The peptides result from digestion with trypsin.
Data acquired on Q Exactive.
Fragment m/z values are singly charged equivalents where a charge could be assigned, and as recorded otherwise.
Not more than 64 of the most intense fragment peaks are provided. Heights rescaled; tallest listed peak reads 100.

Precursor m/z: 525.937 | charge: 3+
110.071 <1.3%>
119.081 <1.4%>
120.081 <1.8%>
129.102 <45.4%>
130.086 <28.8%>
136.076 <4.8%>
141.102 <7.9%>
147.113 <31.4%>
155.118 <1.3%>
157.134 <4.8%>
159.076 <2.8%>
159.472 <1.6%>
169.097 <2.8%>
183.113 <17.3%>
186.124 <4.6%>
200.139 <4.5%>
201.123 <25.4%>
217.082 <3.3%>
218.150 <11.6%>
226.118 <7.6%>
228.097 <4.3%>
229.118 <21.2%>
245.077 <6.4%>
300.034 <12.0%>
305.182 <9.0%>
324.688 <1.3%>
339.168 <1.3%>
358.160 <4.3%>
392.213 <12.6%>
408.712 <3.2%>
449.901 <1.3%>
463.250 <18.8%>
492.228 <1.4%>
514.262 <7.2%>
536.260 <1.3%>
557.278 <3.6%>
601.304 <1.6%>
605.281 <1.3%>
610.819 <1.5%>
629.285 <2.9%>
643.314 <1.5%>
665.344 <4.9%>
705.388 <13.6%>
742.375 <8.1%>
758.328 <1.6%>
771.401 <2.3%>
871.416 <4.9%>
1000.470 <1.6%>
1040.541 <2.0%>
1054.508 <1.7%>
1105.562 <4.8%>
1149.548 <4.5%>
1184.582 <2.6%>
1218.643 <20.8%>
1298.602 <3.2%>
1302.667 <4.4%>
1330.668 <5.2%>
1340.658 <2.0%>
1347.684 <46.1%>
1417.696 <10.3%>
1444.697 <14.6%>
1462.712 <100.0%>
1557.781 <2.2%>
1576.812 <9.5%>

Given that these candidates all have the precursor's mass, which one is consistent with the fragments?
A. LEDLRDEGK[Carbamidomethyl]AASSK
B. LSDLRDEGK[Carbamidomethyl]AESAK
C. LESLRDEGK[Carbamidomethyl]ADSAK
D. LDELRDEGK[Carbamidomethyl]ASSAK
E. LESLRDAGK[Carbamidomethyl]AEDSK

(D)
Tally of matched b and y ions: 13 for A, 5 for B, 4 for C, 17 for D and 2 for E.

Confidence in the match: fairly confident
Assigned peaks: y1-H2O (129.102), y1-NH3 (130.086), y1 (147.113), internal AS (159.076), y2-H2O (200.139), a2 (201.123), internal DE-CO (217.082), y2 (218.150), b2 (229.118), internal DE (245.077), y3 (305.182), y6²⁺ (324.688), b3 (358.160), y4 (392.213), y8-H2O²⁺ (408.712), y12³⁺ (449.901), y5 (463.250), internal DELR (514.262), b9²⁺ (557.278), y12-H2O²⁺ (665.344), y7 (705.388), b6 (742.375), b7 (871.416), y10 (1105.562), b10 (1184.582), y11 (1218.643), y12-NH3 (1330.668), y12 (1347.684), y13-H2O (1444.697), y13 (1462.712)